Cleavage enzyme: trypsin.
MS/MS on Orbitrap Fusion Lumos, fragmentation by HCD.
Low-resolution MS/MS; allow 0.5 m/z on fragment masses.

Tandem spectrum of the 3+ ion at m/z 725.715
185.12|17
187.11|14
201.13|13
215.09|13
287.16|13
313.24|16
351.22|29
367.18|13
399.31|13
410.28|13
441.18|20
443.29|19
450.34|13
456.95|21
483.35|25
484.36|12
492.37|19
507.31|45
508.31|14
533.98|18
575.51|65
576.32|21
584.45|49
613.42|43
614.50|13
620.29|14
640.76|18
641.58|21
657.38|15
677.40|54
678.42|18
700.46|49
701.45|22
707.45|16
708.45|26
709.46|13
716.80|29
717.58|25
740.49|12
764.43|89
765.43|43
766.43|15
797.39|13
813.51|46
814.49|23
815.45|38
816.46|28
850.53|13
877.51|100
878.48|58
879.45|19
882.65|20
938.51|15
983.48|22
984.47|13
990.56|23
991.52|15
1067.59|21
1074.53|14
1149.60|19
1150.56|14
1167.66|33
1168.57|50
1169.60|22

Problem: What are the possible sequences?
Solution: IAQQSETGPATTIISGLGVGM(ox)K
Probability correct: 99%

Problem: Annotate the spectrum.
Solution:
ion	m/z
b2	185.12
b3	313.24
y3	351.22
b4	441.18
y4	450.34
y5	507.31
y5 isotope	508.31
b11-H2O(2+)	533.98
b12-H2O(2+)	584.45
y6	620.29
b6	657.38
y7	677.40
y7 isotope	678.42
y15-H2O(2+)	700.46
y8	764.43
y8 isotope	765.43
b8-H2O	797.39
b8	815.45
y9	877.51
y9 isotope	878.48
b10	983.48
b10 isotope	984.47
y10	990.56
y10 isotope	991.52

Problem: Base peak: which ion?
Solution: The peak at m/z 877.51 is y9: the last 9 residues (ISGLGVGMK), charge 1+.